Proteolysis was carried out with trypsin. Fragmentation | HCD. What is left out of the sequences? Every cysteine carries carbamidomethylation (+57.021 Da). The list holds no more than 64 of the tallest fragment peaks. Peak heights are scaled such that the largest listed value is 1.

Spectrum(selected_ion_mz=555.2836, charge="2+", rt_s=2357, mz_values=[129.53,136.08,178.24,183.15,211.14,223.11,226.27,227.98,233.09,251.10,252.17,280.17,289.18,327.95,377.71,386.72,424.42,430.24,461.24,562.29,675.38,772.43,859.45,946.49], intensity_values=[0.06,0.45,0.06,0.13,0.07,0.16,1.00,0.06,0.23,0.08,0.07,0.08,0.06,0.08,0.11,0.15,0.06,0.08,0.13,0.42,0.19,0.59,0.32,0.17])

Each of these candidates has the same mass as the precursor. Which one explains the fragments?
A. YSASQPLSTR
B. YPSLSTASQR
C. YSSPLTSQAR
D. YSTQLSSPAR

C, YSSPLTSQAR.

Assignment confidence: high, 99%
Interpreted peaks:
* 136.08 = Imm-Y
* 183.15 = int PL-28
* 211.14 = int PL
* 223.11 = a2
* 233.09 = b2-18
* 251.10 = b2
* 377.71 = y7-18^2+
* 386.72 = y7^2+
* 430.24 = y8^2+
* 461.24 = y4
* 562.29 = y5
* 675.38 = y6
* 772.43 = y7
* 859.45 = y8
* 946.49 = y9